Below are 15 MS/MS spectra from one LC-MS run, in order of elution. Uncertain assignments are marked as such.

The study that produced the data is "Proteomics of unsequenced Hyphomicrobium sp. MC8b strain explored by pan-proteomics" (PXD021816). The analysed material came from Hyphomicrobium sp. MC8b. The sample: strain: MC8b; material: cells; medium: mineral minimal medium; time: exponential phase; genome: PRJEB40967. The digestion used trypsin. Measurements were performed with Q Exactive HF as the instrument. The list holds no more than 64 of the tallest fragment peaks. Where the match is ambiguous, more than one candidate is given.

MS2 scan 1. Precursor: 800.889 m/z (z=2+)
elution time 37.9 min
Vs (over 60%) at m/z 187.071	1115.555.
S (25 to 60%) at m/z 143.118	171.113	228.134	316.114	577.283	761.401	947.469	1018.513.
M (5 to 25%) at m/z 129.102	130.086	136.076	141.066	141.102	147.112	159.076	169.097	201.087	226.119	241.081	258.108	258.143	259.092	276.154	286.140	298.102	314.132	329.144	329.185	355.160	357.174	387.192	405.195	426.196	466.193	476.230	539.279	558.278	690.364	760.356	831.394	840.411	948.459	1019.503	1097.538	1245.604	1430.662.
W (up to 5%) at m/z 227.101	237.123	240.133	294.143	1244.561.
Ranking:
#1 AVGEEPAGE(me)GLTAEEK - less likely, 35%
Identified fragments:
y1-18	129.10
y1-17	130.09
PA-28 internal	141.10
a2	143.12
y1	147.11
GE-28 internal	159.08
PA internal	169.10
b2	171.11
GE internal	187.07
GE(me) internal	201.09
PAG internal	226.12
EP internal	227.10
b3	228.13
EE-18 internal	241.08
GE(me)G internal	258.11
y2-18	258.14
EE internal	259.09
y2	276.15
VGE internal	286.14
GEE-18 internal	298.10
GEE internal	316.11
AGE(me)G internal	329.14
EPAG internal	355.16
b4	357.17
y3-18	387.19
y3	405.20
PAGE(me)G internal	426.20
y4	476.23
PAGE(me)GL internal	539.28
y11^2+	558.28
y5	577.28
y6	690.36
y9	947.47
y10	1018.51
y11-18	1097.54
y11	1115.56
y14	1430.66

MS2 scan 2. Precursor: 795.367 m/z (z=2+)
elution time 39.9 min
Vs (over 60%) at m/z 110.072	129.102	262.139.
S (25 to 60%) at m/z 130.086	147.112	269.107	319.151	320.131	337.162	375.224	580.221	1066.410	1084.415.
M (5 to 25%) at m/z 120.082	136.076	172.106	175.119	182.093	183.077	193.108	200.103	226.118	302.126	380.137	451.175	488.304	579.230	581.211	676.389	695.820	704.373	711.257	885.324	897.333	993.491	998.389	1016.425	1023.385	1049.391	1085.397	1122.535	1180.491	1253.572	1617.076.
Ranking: no peptide assigned

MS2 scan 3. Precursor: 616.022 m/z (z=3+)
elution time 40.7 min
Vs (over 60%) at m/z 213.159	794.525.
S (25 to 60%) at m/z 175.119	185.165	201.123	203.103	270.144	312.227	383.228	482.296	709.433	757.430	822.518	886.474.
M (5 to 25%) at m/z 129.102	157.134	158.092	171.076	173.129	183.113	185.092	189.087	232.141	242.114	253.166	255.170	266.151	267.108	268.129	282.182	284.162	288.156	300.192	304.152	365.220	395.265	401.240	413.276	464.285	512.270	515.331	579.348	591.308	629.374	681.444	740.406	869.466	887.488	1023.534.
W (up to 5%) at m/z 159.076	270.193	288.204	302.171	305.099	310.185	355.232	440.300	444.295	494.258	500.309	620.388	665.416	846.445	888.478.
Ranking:
#1 LRGIPTAIHEQNAVLGR selected as M+1 - almost certain, 99%
PTMs: none
Chemical formula: C80H137N27O23
Calculated mass: 1844.0381 Da
Identified fragments:
y1-17	158.09
y1	175.12
y2	232.14
b2-17	253.17
PTA internal	270.14
b2	270.19
b3-17	310.19
IPTA internal	383.23
b4	440.30
y4	444.30
y9^2+	512.27
y5	515.33
b6-18	620.39
y6	629.37
a7	681.44
b7	709.43
y7-17	740.41
y7	757.43
a8	794.53
b8	822.52
y8	886.47
y9	1023.53

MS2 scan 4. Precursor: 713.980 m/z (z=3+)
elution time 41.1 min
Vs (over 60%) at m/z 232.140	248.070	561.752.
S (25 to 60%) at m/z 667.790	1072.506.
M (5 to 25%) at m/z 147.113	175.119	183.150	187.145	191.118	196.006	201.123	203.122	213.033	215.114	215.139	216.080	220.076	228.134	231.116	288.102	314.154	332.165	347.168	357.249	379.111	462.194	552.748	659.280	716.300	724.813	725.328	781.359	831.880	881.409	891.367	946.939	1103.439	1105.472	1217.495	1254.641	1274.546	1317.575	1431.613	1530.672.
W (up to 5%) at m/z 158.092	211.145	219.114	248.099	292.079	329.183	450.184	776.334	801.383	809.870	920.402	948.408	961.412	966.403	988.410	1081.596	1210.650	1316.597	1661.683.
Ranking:
#1 SC(cam)EVTLNPDGSC(cam)TVRDDGR selected as M+2 - almost certain, 99%
PTMs: carbamidomethylation on C2 and carbamidomethylation on C12
Chemical formula: C82H136N28O35S2
Calculated mass: 2136.9164 Da
Protein match: DNA gyrase subunit B (gyrB, N0AYI5)
Location: 68-86
Identified fragments:
y1-17	158.09
y1	175.12
TL-28 internal	187.15
VT internal	201.12
y2-17	215.11
TL internal	215.14
a2	220.08
LN internal	228.13
y2	232.14
b2	248.07
TLN internal	329.18
y3	347.17
y4	462.19
y10-18^2+	552.75
y10^2+	561.75
y12-17^2+	659.28
y12^2+	667.79
y13-17^2+	716.30
y13^2+	724.81
y14^2+	781.36
y7-17	801.38
y15^2+	831.88
y16^2+	881.41
y8-17	961.41
y10-17	1105.47

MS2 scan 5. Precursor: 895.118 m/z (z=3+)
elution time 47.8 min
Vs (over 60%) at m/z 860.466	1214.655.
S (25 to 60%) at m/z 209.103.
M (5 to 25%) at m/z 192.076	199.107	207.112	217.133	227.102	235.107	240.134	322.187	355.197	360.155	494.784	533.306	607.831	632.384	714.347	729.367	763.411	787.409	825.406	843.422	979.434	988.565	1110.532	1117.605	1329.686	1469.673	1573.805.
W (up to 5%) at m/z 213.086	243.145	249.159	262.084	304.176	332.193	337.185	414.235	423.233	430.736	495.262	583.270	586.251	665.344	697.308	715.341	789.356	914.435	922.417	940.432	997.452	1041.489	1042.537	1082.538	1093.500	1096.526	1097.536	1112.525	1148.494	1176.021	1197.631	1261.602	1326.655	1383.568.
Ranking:
#1 AHITC(cam)NKN(deam)GIPFDPEKPMVTSGIR - almost certain, 98%
PTMs: carbamidomethylation on C5 and deamidation on N8
Chemical formula: C116H187N33O36S2
Calculated mass: 2682.3258 Da
Identified fragments:
PE-28 internal	199.11
b2	209.10
DP internal	213.09
PE internal	227.10
NK internal	243.15
TC(cam) internal	262.08
b3-18	304.18
b3	322.19
PEK-18 internal	337.19
PEK internal	355.20
PFD internal	360.16
KN(deam)GI internal	414.24
b4	423.23
y8^2+	430.74
y9^2+	494.78
y5	533.31
b5	583.27
PFDPE internal	586.25
y11^2+	607.83
y12^2+	665.34
b6	697.31
PFDPEK internal	714.35
y7	763.41
y14^2+	787.41
b7	825.41
y8	860.47
b8-18	922.42
b8	940.43
b9-18	979.43
y9	988.57
b9	997.45
y19-17^2+	1042.54
a10	1082.54
b10-17	1093.50
b10	1110.53
y10	1117.61
y11-17	1197.63
y11	1214.66
y12	1329.69
b13	1469.67
y14	1573.81

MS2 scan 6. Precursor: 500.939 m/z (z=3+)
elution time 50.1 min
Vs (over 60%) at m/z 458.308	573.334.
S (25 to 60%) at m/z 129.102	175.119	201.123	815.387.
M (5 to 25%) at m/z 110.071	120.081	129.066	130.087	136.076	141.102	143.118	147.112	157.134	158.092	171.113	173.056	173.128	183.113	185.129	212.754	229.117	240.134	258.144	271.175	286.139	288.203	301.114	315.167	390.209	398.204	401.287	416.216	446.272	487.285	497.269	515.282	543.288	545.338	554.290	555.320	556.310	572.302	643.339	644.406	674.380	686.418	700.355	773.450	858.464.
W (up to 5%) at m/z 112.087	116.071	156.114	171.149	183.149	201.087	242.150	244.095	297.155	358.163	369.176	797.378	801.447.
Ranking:
#1 KGETVGAGDIDGLIR - almost certain, 99%
PTMs: none
Chemical formula: C63H109N19O23
Calculated mass: 1499.7944 Da
Protein match: PhoH-like protein (HYPDE_41533, N0B8N8)
Location: 89-103
Identified fragments:
immonium R-17	112.09
GA internal	129.07
GL-28 internal	143.12
y1-17	158.09
GL internal	171.11
GD internal	173.06
TV-28 internal	173.13
y1	175.12
TV-18 internal	183.11
TV internal	201.12
DI internal	229.12
AGD internal	244.10
b5^2+	258.14
y2-17	271.18
GDI internal	286.14
y2	288.20
b3-18	297.16
GAGD internal	301.11
b3	315.17
b4-18	398.20
y3	401.29
b4	416.22
y4	458.31
a5	487.29
b5-18	497.27
b5	515.28
b6-18	554.29
y5-18	555.32
y5-17	556.31
b6	572.30
y5	573.33
b7	643.34
y6	686.42
b8	700.36
b9-18	797.38
y7	801.45
b9	815.39
y8	858.46

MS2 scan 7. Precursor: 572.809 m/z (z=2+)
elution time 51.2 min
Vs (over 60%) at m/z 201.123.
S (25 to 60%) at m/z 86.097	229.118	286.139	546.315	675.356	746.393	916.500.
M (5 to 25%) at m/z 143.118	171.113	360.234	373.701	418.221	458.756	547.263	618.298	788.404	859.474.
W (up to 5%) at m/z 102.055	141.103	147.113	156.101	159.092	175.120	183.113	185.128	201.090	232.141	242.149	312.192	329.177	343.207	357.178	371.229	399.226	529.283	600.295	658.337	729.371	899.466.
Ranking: unidentified

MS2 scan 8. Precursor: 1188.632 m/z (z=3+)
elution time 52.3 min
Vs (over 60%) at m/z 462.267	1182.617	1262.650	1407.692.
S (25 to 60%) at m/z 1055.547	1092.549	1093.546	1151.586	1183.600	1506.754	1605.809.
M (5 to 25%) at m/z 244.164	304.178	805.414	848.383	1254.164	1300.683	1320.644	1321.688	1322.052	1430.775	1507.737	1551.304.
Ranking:
#1 SQVTVRYENGKPVGVTQIVVSHQHIVEDLSSR selected as M+2 - more likely than not, 80%
Identified fragments:
y4	462.27
y7	805.41
y9	1055.55
y10	1183.60
b23^2+	1254.16
b11	1262.65
y11	1320.64
y12	1407.69
y13	1506.75
y14	1605.81

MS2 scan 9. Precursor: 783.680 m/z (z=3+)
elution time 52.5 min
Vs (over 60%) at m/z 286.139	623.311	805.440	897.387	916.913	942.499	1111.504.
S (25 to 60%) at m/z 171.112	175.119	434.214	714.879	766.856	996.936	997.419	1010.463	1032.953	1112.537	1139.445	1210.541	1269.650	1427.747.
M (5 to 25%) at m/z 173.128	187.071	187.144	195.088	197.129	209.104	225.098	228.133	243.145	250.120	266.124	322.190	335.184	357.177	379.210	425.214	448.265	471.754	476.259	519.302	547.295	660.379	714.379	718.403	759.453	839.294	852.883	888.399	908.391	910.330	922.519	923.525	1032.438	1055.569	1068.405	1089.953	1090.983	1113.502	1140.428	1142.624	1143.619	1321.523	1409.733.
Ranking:
#1 VADAC(cam)GAGDAAASVTINC(cam)PTSYR + a sodium ion in place of a proton (+21.982 Da) (site open) - highly likely, 90%
Identified fragments:
b2	171.11
y1	175.12
AD internal	187.07
IN internal	228.13
b3	286.14
b4	357.18
y3	425.21
y5	623.31
b9	839.29
y16^2+	852.88
y17^2+	888.40
y7	897.39
y18-17^2+	908.39
b10	910.33
y18^2+	916.91
y19^2+	996.94
y8	1010.46
y20^2+	1032.44
y21^2+	1089.95
y9	1111.50
b13	1139.45
b15-18	1321.52

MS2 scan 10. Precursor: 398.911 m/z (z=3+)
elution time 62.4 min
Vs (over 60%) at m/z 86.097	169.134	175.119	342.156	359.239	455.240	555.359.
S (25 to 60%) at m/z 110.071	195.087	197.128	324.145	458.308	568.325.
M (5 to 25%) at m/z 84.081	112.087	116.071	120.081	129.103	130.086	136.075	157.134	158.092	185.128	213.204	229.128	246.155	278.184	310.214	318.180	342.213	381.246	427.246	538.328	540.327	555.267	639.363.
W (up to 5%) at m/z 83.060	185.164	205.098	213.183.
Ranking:
#1 HGFLLAPVLAR selected as M+1 - almost certain, 99%
PTMs: none
Chemical formula: C57H92N16O12
Calculated mass: 1192.7081 Da
Protein match: D-amino-acid oxidase (SAMN04488557_0554, A0A1I7MWF1)
Location: 303-313
Identified fragments:
immonium L/I	86.10
immonium H	110.07
immonium R-17	112.09
immonium F	120.08
LA-28 internal	157.13
y1-17	158.09
PV-28 internal	169.13
y1	175.12
LA internal	185.13
b2	195.09
PV internal	197.13
GF internal	205.10
y2-17	229.13
y2	246.16
y5^2+	278.18
PVL internal	310.21
GFL internal	318.18
b3-18	324.15
b3	342.16
y3-17	342.21
y3	359.24
LAPV internal	381.25
a4	427.25
b4	455.24
y4	458.31
a5	540.33
y5	555.36
b5	568.33
b6	639.36

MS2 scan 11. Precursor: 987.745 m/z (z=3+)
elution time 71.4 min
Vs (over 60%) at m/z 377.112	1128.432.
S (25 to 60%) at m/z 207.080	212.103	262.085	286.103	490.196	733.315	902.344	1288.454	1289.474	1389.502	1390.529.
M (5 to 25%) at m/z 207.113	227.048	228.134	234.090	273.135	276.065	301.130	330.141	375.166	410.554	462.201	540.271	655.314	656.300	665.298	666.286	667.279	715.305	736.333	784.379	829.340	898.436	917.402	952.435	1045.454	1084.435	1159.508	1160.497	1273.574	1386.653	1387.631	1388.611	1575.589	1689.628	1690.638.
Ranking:
#1 TC(cam)DIKDPSQNINWTC(cam)PEGGGGPNYAGM plus a sodium ion in place of a proton (+21.982 Da), site not determined - highly likely, 90%
Protein match: Electron transfer flavoprotein-ubiquinone oxidoreductase (SAMN04488557_2849, A0A1I7NQA5)
Location: 534-560
Identified fragments:
y2	207.08
PN internal	212.10
NI internal	228.13
a2	234.09
b2	262.09
NW-28 internal	273.14
C(cam)D internal	276.07
NW internal	301.13
SQN internal	330.14
PNY internal	375.17
b3	377.11
a4	462.20
b4	490.20
PSQNI internal	540.27
b6-18	715.31
b6	733.32
b8	917.40
b9	1045.45
y12	1128.43
b10	1159.51
y13	1288.45
y14	1389.50
y15	1575.59
y16	1689.63
y16 iso1	1690.64

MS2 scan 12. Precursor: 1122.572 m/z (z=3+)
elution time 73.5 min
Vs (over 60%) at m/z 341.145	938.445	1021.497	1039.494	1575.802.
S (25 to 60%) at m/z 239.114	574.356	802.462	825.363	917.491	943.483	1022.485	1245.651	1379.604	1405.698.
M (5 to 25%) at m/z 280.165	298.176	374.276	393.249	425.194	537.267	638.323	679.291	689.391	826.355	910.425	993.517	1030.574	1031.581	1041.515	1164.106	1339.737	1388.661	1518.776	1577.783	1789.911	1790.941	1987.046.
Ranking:
#1 THWNSAQLTPQDPVTLGLC(cam)SQIDLDAEVKK selected as M+1 - highly likely, 95%
PTMs: carbamidomethylation on C19
Chemical formula: C146H234N40O49S
Calculated mass: 3363.6769 Da
Protein match: Putative cytoplasmic protein (HYPDE_36638, N0B632)
Location: 144-173
Identified fragments:
b2	239.11
PVT-18 internal	280.17
PVT internal	298.18
PQD internal	341.15
y3	374.28
b3	425.19
PQDPV internal	537.27
y5	574.36
b6-18	679.29
y6	689.39
y7	802.46
b7	825.36
y8	917.49
b8	938.45
y18^2+	993.52
b9-18	1021.50
y9	1030.57
y9 iso1	1031.58
b9	1039.49
y11	1245.65
y12-17	1388.66
y12	1405.70
y13	1518.78
y14	1575.80

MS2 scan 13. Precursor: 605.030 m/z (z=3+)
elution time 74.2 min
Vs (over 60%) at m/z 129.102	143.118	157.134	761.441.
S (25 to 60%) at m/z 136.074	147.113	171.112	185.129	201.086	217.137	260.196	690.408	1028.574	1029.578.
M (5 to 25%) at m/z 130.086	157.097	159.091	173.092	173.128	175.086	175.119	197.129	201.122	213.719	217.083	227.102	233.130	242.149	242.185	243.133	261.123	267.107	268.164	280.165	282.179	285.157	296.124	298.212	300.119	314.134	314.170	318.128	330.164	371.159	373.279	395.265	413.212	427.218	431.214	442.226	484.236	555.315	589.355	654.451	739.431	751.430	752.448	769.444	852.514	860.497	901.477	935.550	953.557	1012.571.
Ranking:
#1 AILKPSELTPATSELLK selected as M+2 - highly likely, 90%
PTMs: none
Chemical formula: C82H143N19O26
Calculated mass: 1810.0452 Da
Protein match: Aldehyde dehydrogenase (SAMN04488557_3939, A0A1I7NWD9)
Location: 146-162
Identified fragments:
y1-18	129.10
y1-17	130.09
y1	147.11
a2	157.13
b2	185.13
y2-18	242.19
y2	260.20
PSE-18 internal	296.12
b3	298.21
TSE-18 internal	300.12
PSE internal	314.13
TSE internal	318.13
SEL internal	330.16
y3	373.28
PSEL internal	427.22
SELT internal	431.21
KPSE internal	442.23
y5	589.36
y6	690.41
b7	739.43
y7	761.44
b8	852.51
b9-18	935.55
b9	953.56

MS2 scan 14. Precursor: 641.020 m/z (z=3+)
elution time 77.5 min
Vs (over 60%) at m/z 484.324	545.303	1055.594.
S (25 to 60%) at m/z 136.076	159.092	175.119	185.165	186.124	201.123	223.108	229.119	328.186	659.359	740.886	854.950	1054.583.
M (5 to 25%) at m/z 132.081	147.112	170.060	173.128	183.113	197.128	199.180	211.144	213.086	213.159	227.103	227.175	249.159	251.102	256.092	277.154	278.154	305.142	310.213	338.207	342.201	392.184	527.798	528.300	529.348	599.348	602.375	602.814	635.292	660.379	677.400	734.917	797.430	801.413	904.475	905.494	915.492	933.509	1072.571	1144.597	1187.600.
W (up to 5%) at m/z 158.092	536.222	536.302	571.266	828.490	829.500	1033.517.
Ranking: no reliable match

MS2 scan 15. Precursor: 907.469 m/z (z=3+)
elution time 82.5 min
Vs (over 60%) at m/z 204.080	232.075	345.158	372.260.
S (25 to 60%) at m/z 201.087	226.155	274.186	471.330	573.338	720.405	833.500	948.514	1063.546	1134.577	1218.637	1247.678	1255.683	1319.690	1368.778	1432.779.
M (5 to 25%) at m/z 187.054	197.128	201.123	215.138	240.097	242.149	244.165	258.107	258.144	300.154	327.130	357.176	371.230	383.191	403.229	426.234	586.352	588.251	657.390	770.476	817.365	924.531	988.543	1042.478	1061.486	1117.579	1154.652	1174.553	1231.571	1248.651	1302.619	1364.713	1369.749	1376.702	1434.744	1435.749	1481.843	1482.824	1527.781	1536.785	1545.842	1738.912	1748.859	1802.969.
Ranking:
#1 C(cam)ALQ(deam)DAASVSGLLITTEAM(ox)IADVPKK selected as M+1 - about even, 50%
#2 C(cam)ALQDAASVSGLLITTEAM(ox)IADVPKK selected as M+2 - about even, 40%
Identified fragments under the best match:
VP internal	197.13
EA internal	201.09
a2	204.08
IT internal	215.14
PK internal	226.16
b2	232.08
DAA internal	258.11
ASV internal	258.14
IAD internal	300.15
b3	345.16
SGLL internal	371.23
y3	372.26
ADVP internal	383.19
y4	471.33
y5	586.35
y6	657.39
y7	770.48
y9	988.54
y10	1117.58
b12	1174.55
y11	1218.64
y12-64	1255.68
y12	1319.69
y13-64	1368.78
y13	1432.78
y14	1545.84
y17	1802.97